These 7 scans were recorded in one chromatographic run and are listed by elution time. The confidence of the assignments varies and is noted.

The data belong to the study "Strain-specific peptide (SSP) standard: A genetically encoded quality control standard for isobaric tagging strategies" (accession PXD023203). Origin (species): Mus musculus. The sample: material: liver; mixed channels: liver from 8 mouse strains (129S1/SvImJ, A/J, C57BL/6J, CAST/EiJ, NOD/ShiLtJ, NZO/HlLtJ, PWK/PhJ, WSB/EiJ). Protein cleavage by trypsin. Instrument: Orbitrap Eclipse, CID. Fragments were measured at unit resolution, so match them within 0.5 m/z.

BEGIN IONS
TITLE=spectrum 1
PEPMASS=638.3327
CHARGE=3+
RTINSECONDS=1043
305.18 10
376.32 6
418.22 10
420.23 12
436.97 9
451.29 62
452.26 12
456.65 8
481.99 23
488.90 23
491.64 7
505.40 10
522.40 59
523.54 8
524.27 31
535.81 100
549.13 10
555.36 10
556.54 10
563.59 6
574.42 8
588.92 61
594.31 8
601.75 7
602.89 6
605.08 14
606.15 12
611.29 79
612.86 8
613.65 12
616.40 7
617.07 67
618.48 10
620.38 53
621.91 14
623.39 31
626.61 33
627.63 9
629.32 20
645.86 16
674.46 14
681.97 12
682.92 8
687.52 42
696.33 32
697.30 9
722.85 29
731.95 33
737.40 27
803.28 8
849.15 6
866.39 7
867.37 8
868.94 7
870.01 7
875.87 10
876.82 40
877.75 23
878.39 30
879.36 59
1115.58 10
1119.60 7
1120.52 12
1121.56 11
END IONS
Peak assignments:
b1: 418.22
y1: 451.29
y1 M+1: 452.26
b6^2: 488.90
y2-17: 505.40
y2: 522.40
y2 M+1: 523.54
b7^2: 524.27
b2: 555.36
b8^2: 588.92
y3: 623.39
b9^2: 645.86
a3: 674.46
b10-18^2: 687.52
b10^2: 696.33
b11-18^2: 722.85
b11^2: 731.95
y4: 737.40
y5: 866.39
Peptide: [TMTpro]-IHM[Oxidation]GNCAENTAK[TMTpro] [near certain, 98%]
Cleavages seen: 8 of 11

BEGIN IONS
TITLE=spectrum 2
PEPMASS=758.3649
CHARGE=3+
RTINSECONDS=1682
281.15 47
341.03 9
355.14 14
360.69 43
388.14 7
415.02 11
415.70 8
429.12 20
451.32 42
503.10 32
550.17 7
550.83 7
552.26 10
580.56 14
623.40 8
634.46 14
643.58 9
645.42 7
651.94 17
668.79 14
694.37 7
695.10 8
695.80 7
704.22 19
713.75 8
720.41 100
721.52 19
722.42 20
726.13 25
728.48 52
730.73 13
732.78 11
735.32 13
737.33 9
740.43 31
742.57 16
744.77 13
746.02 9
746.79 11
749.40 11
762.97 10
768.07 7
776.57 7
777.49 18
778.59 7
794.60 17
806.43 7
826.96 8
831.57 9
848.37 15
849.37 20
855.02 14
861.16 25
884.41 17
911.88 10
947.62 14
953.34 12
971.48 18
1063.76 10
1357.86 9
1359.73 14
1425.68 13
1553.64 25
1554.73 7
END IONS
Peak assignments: none made
Peptide: no peptide assigned

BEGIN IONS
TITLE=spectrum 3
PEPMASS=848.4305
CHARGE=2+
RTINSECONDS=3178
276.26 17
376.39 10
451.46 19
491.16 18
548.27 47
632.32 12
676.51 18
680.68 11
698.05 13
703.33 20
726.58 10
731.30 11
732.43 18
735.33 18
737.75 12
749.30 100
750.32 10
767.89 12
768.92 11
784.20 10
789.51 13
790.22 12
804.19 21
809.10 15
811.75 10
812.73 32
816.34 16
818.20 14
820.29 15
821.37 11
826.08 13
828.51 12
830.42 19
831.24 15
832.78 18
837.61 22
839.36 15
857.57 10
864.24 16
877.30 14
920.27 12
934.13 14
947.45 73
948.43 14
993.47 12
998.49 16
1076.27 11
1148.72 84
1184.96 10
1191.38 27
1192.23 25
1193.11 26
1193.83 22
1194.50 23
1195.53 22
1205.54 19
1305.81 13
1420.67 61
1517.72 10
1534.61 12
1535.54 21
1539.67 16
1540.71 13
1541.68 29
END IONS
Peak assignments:
y2: 276.26
b2: 491.16
b4: 703.33
y6-18: 731.30
y6: 749.30
y6 M+1: 750.32
precursor-18^2: 839.36
y7: 864.24
b6: 947.45
b6 M+1: 948.43
y8: 993.47
y10: 1205.54
b10: 1420.67
Peptide: [TMTpro]-ADIVEN[Deamidated]QVMDTR [near certain, 99%]
Cleavages seen: 5 of 11

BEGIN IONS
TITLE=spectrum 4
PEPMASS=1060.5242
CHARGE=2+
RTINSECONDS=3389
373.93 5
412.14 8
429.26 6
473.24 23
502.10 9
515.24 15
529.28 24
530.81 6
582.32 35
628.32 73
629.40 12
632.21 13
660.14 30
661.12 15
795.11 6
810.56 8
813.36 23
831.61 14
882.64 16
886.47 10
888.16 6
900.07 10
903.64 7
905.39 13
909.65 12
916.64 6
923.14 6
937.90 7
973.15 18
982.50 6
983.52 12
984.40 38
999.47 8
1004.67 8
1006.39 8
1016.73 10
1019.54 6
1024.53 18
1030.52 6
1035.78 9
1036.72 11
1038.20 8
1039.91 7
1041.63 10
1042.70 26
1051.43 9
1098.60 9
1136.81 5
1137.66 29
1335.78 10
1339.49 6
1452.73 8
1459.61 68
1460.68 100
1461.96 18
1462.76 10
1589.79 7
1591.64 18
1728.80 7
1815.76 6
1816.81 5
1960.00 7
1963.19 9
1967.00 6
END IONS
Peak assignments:
b2: 529.28
a3: 632.21
b3: 660.14
b3 M+1: 661.12
b14^2: 973.15
y8: 983.52
y9: 1098.60
y12: 1459.61
Peptide: [TMTpro]-SHMPYTDAMIHEVQR isolated at M+1 [near certain, 99%]
Cleavages seen: 5 of 14

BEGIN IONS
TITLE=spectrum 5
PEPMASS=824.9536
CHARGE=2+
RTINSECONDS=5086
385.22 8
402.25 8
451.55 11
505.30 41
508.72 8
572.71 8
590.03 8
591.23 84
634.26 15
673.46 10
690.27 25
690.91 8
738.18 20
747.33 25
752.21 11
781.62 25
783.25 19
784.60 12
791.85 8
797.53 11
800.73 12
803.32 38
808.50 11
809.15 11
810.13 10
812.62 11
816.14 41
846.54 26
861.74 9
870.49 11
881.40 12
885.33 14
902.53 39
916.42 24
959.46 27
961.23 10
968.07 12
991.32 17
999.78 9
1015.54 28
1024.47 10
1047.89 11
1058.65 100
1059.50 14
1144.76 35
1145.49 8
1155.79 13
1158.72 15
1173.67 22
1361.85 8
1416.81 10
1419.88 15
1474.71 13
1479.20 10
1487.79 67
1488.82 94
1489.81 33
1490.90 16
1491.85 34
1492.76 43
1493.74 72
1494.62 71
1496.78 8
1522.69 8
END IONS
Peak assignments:
y3-17: 385.22
y3: 402.25
y4: 505.30
b3: 591.23
y5: 634.26
b4-17: 673.46
b4: 690.27
y6: 747.33
b5: 803.32
precursor-18^2: 816.14
y7: 846.54
b6-17: 885.33
b6: 902.53
y8: 959.46
b7: 1015.54
y9: 1058.65
y9 M+1: 1059.50
b8: 1144.76
y10: 1173.67
b10: 1361.85
b11: 1474.71
Peptide: [TMTpro]-GNDVLVIECNLR [near certain, 99%]
Cleavages seen: 10 of 11

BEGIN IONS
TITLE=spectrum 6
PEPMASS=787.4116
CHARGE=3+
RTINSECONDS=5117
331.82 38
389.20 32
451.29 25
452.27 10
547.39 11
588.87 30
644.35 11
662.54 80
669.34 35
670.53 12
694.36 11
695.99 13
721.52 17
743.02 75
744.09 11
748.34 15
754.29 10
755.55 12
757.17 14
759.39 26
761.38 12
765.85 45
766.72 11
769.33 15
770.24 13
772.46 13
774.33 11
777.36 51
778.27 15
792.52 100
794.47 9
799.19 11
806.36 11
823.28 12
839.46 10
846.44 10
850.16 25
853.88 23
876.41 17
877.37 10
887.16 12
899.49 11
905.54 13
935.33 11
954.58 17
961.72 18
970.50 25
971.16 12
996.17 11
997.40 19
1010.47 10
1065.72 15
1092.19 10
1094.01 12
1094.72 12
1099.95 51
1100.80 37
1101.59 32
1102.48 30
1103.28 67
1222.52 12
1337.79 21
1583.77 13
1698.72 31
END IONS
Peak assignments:
y3^2: 331.82
y4^2: 389.20
y1: 451.29
b2: 547.39
y3-18: 644.35
y3: 662.54
b9^2: 669.34
b3: 694.36
b10^2: 743.02
y4-18: 759.39
y11^2: 769.33
y4: 777.36
y4 M+1: 778.27
b11^2: 792.52
b4: 823.28
b12^2: 850.16
y5: 876.41
y5 M+1: 877.37
b8: 1222.52
b9: 1337.79
b11: 1583.77
b12: 1698.72
Peptide: [TMTpro]-IEFEGQS[Formyl]VDFVDPNK[TMTpro] [very likely, 85%]; or other [long shot, 15%]
Cleavages seen: 9 of 14

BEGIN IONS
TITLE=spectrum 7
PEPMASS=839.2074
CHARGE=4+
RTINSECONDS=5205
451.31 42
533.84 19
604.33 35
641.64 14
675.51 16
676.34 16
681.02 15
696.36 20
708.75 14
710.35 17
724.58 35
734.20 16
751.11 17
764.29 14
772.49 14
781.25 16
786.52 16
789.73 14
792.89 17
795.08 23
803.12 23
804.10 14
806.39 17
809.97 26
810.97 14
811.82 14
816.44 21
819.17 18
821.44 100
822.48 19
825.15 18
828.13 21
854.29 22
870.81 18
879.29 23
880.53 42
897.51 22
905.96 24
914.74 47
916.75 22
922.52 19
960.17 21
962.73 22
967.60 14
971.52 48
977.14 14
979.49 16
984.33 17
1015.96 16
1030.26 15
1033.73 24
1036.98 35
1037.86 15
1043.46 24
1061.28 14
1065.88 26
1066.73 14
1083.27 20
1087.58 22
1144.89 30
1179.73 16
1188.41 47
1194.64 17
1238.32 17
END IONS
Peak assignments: none made
Peptide: no peptide assigned